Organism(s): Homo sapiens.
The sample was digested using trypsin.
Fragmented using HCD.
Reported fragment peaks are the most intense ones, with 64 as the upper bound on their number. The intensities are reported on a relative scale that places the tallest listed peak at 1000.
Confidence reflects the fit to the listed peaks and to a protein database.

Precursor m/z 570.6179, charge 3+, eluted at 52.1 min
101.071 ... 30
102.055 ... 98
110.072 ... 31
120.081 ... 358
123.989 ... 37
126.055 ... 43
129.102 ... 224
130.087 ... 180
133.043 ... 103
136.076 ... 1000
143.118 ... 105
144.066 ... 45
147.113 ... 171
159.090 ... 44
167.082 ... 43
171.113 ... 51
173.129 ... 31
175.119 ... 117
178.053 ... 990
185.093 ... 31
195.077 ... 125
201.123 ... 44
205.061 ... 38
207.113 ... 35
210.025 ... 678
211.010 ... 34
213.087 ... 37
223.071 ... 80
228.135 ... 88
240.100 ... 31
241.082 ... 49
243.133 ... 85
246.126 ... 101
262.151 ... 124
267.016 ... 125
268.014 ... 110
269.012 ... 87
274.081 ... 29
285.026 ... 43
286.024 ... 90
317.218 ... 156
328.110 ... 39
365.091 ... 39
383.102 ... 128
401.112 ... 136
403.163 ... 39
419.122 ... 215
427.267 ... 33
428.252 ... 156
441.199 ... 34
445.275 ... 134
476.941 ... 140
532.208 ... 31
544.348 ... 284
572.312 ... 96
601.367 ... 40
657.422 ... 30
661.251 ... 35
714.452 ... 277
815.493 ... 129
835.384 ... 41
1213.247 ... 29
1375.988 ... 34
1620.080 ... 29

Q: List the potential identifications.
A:
1. [+42.0106]-ESC[+57.0215]LEAYTGIVQGLK (confident)

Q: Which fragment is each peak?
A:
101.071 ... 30 imm(Q)
102.055 ... 98 imm(E)
110.072 ... 31 n/a
120.081 ... 358 n/a
123.989 ... 37 n/a
126.055 ... 43 n/a
129.102 ... 224 y1-H2O
130.087 ... 180 y1-NH3
133.043 ... 103 imm(C(cam))
136.076 ... 1000 imm(Y)
143.118 ... 105 n/a
144.066 ... 45 a1
147.113 ... 171 y1
159.090 ... 44 n/a
167.082 ... 43 n/a
171.113 ... 51 n/a
173.129 ... 31 n/a
175.119 ... 117 n/a
178.053 ... 990 n/a
185.093 ... 31 n/a
195.077 ... 125 n/a
201.123 ... 44 n/a
205.061 ... 38 n/a
207.113 ... 35 n/a
210.025 ... 678 n/a
211.010 ... 34 n/a
213.087 ... 37 n/a
223.071 ... 80 n/a
228.135 ... 88 n/a
240.100 ... 31 n/a
241.082 ... 49 b2-H2O
243.133 ... 85 n/a
246.126 ... 101 n/a
262.151 ... 124 n/a
267.016 ... 125 n/a
268.014 ... 110 n/a
269.012 ... 87 n/a
274.081 ... 29 n/a
285.026 ... 43 n/a
286.024 ... 90 n/a
317.218 ... 156 y3
328.110 ... 39 n/a
365.091 ... 39 n/a
383.102 ... 128 n/a
401.112 ... 136 b3-H2O
403.163 ... 39 internal-C[+57.0215]LE
419.122 ... 215 b3
427.267 ... 33 y4-H2O
428.252 ... 156 y4-NH3
441.199 ... 34 n/a
445.275 ... 134 y4
476.941 ... 140 n/a
532.208 ... 31 b4
544.348 ... 284 y5
572.312 ... 96 n/a
601.367 ... 40 n/a
657.422 ... 30 y6
661.251 ... 35 b5
714.452 ... 277 y7
815.493 ... 129 y8
835.384 ... 41 n/a
1213.247 ... 29 n/a
1375.988 ... 34 n/a
1620.080 ... 29 n/a

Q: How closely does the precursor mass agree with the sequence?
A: -1.4 ppm, based on a calculated m/z of 570.6187.

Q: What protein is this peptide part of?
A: Importin subunit beta-1 (KPNB1, Q14974), residues 763 to 777.

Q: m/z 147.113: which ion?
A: m/z 147.113 is due to y1, that is, the last residue (K), charge 1+.